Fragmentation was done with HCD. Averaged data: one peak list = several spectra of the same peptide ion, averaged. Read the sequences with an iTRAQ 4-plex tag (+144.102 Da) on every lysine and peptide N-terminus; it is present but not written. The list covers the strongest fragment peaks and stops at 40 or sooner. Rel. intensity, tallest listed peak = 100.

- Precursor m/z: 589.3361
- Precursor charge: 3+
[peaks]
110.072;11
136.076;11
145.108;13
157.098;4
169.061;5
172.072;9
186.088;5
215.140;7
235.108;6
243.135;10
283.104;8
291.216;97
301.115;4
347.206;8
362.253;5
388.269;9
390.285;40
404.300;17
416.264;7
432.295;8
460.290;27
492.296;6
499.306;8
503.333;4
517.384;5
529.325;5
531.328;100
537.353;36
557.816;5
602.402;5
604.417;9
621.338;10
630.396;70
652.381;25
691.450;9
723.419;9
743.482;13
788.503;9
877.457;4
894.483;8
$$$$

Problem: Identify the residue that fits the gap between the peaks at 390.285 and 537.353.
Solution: Difference 147.068, in line with phenylalanine (F) (residue mass 147.068).

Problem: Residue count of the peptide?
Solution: 14 amino acid residues.

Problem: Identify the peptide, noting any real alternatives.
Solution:
1. TTLAVLEGNADFVK (prob. 0.99)

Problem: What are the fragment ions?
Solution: 531.33 = b4, 291.22 = y1, 630.40 = b5, 390.29 = y2, 537.35 = y3, 460.29 = b3, 652.38 = y4, 743.48 = b6, 145.11 = cleaved tag, 243.14 = internal LE, 723.42 = y5, 172.07 = internal GN, 432.30 = a3, 283.10 = internal EGN-H2O, 347.21 = b2, 894.48 = y7, 215.14 = internal TL, 186.09 = internal NA, 602.40 = a5, 301.12 = internal EGN, 503.33 = a4, 877.46 = y7-NH3